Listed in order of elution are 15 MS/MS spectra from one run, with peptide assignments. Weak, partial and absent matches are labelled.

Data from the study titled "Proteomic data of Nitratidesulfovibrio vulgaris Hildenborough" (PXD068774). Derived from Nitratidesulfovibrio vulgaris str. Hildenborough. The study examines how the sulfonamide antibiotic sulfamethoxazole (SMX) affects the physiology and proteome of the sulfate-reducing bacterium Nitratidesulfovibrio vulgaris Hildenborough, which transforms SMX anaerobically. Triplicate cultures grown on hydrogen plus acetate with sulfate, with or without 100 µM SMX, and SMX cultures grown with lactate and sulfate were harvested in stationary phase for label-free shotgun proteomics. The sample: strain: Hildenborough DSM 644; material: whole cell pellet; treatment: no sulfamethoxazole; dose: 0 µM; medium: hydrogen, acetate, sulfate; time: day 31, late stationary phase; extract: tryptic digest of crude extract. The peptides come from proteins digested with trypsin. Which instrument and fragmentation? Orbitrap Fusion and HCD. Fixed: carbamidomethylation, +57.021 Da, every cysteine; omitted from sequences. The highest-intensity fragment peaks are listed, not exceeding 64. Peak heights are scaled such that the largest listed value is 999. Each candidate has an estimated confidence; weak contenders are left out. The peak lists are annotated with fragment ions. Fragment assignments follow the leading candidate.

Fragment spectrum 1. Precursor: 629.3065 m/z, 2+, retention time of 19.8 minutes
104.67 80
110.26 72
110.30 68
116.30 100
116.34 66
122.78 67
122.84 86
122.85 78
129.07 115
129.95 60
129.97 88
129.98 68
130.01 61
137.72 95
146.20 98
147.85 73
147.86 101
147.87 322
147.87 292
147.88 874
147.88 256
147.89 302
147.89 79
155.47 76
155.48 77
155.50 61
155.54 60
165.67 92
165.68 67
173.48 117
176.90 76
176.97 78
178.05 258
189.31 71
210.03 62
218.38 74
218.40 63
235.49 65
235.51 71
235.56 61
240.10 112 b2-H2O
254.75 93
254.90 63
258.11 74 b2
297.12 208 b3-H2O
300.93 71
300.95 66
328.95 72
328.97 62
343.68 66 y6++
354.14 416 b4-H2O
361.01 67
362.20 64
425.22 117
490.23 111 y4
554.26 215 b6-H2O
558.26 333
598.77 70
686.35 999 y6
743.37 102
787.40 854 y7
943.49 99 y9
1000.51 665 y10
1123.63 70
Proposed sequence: EQGGVTPVGEER
Confidence in the match: 90%
Theoretical neutral mass: 1256.5997 Da | Precursor mass error: -1.0 ppm | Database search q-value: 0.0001 | Protein match: Glycine--tRNA ligase beta subunit (glyS, Q72AU3) | Measured neutral mass: 1256.598 Da

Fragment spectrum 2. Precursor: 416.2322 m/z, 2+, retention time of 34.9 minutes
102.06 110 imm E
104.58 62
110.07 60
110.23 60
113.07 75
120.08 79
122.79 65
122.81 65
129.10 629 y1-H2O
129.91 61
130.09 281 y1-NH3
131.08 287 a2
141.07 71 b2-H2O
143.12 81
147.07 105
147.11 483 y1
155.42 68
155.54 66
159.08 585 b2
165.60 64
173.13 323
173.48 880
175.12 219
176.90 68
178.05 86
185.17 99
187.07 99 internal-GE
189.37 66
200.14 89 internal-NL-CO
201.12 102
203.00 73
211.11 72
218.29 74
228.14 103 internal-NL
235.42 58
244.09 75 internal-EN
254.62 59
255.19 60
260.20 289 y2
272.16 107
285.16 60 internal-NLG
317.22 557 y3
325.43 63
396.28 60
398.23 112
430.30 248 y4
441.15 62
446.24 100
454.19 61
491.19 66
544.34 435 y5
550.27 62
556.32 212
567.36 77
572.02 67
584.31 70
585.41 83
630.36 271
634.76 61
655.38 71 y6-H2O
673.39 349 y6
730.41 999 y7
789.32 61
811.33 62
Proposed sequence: TGENLGLK
Confidence in the match: 99%
Theoretical neutral mass: 830.4498 Da | Precursor mass error: +0.1 ppm | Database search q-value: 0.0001 | Protein match: Threonine--tRNA ligase (thrS, Q728R5) | Measured neutral mass: 830.450 Da

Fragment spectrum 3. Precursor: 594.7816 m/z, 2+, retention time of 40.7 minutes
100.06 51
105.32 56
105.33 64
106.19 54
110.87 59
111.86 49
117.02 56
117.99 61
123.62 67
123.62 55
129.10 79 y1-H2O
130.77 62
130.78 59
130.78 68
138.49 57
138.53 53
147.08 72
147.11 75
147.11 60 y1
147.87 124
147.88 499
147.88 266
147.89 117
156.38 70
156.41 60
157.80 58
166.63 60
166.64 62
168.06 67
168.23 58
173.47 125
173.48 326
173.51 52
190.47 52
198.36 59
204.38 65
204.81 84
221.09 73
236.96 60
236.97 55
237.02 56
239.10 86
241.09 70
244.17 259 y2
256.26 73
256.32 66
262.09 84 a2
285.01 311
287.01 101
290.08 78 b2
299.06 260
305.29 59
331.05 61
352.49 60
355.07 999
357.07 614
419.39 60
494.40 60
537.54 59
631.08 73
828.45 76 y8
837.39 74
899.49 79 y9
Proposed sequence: CEAEGLLGDPK
Confidence in the match: 90%
Theoretical neutral mass: 1187.5492 Da | Precursor mass error: -0.5 ppm | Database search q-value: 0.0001 | Protein match: ATPase, histidine kinase-, DNA gyrase B-, and HSP90-like domain protein (DVU_1747, Q72B89) | Measured neutral mass: 1187.549 Da

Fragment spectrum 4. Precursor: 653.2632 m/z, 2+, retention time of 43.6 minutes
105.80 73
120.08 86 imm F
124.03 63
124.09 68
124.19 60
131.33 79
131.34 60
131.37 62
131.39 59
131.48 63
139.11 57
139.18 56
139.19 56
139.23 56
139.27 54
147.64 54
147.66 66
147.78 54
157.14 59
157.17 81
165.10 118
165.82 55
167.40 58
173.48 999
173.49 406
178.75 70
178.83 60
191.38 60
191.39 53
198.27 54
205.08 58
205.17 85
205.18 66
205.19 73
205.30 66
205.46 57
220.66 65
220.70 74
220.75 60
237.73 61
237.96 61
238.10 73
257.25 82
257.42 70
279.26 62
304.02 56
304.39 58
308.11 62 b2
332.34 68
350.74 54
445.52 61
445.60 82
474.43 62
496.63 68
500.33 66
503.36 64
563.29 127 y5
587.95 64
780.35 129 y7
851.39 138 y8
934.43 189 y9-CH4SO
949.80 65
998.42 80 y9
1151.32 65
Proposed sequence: FCM[+15.9949]AGCPYGAR
Confidence in the match: 90%
Theoretical neutral mass: 1304.5100 Da | Precursor mass error: +1.4 ppm | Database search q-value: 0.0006 | Protein match: Reductase, iron-sulfur binding subunit, putative (DVU_1287, Q72CJ6) | Measured neutral mass: 1304.512 Da

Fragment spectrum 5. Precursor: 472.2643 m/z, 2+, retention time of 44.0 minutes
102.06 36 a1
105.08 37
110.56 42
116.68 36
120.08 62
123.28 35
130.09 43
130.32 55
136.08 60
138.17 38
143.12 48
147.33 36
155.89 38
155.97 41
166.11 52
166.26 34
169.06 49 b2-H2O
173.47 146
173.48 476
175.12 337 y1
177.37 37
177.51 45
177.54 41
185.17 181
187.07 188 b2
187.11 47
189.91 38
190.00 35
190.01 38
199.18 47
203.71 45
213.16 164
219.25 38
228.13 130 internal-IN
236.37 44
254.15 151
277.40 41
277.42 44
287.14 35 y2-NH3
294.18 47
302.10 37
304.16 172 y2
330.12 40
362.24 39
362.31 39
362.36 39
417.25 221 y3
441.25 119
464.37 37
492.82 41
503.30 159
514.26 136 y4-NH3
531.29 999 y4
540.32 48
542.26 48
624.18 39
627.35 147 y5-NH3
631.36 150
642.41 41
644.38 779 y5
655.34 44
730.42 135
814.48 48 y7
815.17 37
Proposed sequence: EGIINIER
Confidence in the match: 99%
Theoretical neutral mass: 942.5134 Da | Precursor mass error: +0.6 ppm | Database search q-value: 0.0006 | Protein match: endopeptidase La (DVU_1472, Q72C12) | Measured neutral mass: 942.514 Da

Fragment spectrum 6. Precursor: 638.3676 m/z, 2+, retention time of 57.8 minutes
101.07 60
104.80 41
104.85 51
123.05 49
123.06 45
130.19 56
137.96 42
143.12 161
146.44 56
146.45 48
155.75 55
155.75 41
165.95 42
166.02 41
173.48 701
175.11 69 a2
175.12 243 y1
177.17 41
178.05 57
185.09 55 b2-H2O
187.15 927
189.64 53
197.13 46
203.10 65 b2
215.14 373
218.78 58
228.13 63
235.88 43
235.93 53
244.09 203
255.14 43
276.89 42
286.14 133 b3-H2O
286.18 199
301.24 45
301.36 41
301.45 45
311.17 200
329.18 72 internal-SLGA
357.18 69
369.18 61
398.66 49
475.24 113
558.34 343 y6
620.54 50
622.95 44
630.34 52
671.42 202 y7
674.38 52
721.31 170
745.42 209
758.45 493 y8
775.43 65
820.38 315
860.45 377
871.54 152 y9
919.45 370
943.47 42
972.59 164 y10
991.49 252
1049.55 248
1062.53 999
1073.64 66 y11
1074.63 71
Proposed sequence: TTTTLSLGAALAR
Confidence in the match: 99%
Theoretical neutral mass: 1274.7194 Da | Precursor mass error: +1.0 ppm | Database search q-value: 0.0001 | Protein match: ParA family protein (DVU_2075, Q72AC2) | Measured neutral mass: 1274.721 Da
Likely co-fragmented peptide: ADGIVVMDYHR, charge 2, m/z 638.31; its peaks: 244.09 -> b3, 357.18 -> b4, 475.24 -> y3, 721.31 -> y5, 820.38 -> y6, 919.45 -> y7

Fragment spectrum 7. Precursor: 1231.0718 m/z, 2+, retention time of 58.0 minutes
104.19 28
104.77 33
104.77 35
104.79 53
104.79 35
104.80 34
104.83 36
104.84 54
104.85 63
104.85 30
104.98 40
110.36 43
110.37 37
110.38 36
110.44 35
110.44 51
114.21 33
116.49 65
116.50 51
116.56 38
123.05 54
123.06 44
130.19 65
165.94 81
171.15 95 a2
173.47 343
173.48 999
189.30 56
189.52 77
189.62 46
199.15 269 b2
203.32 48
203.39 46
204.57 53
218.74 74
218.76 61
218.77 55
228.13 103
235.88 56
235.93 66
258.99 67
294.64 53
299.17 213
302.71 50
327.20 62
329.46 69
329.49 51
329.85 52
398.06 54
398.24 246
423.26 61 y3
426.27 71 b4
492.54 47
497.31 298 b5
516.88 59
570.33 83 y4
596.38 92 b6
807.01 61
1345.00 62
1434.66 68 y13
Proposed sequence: VVVQAVDNSDGTTSSDNSDFYIK
Confidence in the match: 90%
Theoretical neutral mass: 2460.1292 Da | Precursor mass error: -0.1 ppm | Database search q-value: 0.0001 | Protein match: Hemolysin-type calcium-binding repeat protein (DVU_1012, Q72DB7) | Measured neutral mass: 2460.129 Da

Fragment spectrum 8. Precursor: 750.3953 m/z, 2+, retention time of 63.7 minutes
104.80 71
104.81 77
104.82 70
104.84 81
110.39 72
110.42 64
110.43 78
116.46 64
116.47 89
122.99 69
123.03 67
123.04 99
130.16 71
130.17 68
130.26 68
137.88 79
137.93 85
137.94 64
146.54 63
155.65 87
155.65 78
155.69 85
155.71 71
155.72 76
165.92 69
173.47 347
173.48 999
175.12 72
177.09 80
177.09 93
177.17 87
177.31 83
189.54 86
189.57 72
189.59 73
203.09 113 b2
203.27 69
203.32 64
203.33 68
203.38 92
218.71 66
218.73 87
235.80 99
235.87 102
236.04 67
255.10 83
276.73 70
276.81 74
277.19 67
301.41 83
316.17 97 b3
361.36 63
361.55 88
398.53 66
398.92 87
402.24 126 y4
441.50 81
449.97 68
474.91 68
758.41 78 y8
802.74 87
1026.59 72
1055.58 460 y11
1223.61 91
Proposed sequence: AMLEPSLGGIEPGTK
Confidence in the match: 90%
Theoretical neutral mass: 1498.7701 Da | Precursor mass error: +3.9 ppm | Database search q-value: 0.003 | Protein match: Glutamine--tRNA ligase (glnS, Q727A5) | Measured neutral mass: 1498.776 Da

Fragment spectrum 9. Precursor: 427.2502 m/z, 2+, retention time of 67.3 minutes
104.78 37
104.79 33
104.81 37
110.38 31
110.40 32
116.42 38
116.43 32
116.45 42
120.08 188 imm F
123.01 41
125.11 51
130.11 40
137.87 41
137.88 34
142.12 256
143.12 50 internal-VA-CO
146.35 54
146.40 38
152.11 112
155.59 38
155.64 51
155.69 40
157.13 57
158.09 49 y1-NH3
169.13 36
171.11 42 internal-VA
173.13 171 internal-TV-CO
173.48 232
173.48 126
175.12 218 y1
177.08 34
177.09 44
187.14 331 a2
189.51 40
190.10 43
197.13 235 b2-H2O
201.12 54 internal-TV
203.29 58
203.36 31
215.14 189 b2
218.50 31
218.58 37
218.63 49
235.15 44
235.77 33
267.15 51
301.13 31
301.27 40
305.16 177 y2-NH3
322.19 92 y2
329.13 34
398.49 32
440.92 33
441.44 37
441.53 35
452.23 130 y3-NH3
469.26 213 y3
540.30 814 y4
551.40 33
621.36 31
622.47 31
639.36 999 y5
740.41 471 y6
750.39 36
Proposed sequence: LTVAFFR
Confidence in the match: 99%
Theoretical neutral mass: 852.4858 Da | Precursor mass error: +0.1 ppm | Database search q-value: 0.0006 | Protein match: Snf2 family protein (DVU_2085, Q72AB2) | Measured neutral mass: 852.486 Da

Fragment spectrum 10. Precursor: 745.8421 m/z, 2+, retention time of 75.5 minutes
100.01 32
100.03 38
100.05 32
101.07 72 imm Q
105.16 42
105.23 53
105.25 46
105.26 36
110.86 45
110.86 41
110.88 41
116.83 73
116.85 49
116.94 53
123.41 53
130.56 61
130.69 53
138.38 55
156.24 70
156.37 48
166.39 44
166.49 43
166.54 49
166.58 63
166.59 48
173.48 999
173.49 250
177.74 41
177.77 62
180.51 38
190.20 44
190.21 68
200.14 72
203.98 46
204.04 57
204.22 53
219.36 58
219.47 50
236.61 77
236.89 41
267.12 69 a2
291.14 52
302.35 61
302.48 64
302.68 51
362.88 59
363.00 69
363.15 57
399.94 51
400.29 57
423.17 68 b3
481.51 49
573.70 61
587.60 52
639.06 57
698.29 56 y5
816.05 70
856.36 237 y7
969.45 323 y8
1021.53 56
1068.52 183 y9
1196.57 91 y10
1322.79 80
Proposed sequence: YMQVLSAEFCSR
Confidence in the match: 90%
Theoretical neutral mass: 1489.6694 Da | Precursor mass error: +0.2 ppm | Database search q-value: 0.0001 | Protein match: Formyltetrahydrofolate deformylase (purU, Q72BU4) | Measured neutral mass: 1489.670 Da

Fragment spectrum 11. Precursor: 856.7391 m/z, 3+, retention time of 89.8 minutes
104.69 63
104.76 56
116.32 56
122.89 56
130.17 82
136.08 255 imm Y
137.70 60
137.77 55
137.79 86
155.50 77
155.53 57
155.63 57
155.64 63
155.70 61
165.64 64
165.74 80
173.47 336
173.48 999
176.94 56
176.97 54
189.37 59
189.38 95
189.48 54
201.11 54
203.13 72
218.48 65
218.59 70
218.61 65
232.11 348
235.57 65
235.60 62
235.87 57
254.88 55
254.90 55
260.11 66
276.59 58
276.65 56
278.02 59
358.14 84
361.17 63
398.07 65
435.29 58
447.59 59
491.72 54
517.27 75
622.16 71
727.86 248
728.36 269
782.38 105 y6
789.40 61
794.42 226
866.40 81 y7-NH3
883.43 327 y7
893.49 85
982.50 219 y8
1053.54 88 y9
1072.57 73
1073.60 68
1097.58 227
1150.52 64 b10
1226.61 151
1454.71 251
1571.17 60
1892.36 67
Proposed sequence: YLSAHEQSSFYTTAVTYNTQTR
Confidence in the match: 60%
Measured neutral mass: 2567.195 Da

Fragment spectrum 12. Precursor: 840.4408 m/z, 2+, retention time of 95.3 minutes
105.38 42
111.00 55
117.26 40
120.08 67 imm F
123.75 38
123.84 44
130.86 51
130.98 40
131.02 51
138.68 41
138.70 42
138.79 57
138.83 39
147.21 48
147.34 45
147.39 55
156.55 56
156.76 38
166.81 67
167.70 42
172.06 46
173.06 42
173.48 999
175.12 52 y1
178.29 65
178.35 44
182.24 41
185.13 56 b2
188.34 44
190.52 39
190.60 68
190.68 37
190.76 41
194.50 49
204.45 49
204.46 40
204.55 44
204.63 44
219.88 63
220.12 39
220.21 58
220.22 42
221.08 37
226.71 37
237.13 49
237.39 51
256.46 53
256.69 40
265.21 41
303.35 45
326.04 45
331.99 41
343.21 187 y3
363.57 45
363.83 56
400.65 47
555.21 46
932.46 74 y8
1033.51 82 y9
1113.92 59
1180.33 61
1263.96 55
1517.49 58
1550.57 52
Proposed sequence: ALFTTLTNVNFDPAR
Confidence in the match: 90%
Theoretical neutral mass: 1678.8679 Da | Precursor mass error: -0.5 ppm | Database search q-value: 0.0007 | Protein match: Hydroxylamine reductase (hcp, A0A0H3A6S9) | Measured neutral mass: 1678.867 Da

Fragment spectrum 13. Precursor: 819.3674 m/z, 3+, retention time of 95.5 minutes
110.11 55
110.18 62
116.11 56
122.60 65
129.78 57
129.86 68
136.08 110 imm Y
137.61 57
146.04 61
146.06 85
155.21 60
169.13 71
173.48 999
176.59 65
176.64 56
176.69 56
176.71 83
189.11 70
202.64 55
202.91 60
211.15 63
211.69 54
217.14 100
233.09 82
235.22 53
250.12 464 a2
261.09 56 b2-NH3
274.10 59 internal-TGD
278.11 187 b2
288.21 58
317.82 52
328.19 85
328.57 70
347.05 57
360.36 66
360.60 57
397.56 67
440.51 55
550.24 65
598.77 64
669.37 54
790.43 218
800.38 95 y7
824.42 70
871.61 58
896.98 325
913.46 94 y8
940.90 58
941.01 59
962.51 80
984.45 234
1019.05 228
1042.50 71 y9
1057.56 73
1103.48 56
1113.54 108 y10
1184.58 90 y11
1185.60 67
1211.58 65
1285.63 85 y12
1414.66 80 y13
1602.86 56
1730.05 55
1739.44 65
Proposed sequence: NYTGDVMNFETAAELCHADGIK
Confidence in the match: 90%
Theoretical neutral mass: 2455.0784 Da | Precursor mass error: +0.8 ppm | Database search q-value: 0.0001 | Protein match: phosphoenolpyruvate--glycerone phosphotransferase (DVU_0979, Q72DF0) | Measured neutral mass: 2455.080 Da

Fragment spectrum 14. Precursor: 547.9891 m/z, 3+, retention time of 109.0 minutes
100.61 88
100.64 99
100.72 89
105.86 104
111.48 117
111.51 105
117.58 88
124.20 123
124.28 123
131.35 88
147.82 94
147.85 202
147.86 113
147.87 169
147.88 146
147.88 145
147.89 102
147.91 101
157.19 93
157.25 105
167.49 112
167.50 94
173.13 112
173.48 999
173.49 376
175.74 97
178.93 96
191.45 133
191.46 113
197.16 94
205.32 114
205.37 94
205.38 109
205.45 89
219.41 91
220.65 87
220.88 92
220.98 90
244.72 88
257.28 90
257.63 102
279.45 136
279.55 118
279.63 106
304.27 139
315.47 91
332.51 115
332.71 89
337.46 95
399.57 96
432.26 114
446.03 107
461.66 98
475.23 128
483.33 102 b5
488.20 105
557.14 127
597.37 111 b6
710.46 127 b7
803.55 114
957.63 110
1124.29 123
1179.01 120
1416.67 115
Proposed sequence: KGVVVNIEQTVQSIK
Confidence in the match: 60%
Measured neutral mass: 1640.945 Da

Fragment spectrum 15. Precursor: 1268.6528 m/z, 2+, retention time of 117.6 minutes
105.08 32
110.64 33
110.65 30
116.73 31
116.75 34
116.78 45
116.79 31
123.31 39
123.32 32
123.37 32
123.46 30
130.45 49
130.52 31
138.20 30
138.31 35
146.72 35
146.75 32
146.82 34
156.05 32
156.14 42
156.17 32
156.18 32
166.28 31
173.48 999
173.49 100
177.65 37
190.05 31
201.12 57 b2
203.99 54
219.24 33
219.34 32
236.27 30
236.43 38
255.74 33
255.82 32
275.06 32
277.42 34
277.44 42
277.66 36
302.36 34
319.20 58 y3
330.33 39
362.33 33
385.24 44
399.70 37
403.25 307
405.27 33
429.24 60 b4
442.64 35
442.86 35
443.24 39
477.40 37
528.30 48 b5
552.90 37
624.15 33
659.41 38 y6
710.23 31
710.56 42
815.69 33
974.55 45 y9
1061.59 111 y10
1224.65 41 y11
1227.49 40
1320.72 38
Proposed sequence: SLLDVLDAENELYSSEVQLVTAK
Confidence in the match: 90%
Theoretical neutral mass: 2535.2956 Da | Precursor mass error: -1.8 ppm | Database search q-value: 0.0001 | Protein match: Type I secretion outer membrane protein, TolC family (DVU_1013, Q72DB6) | Measured neutral mass: 2535.291 Da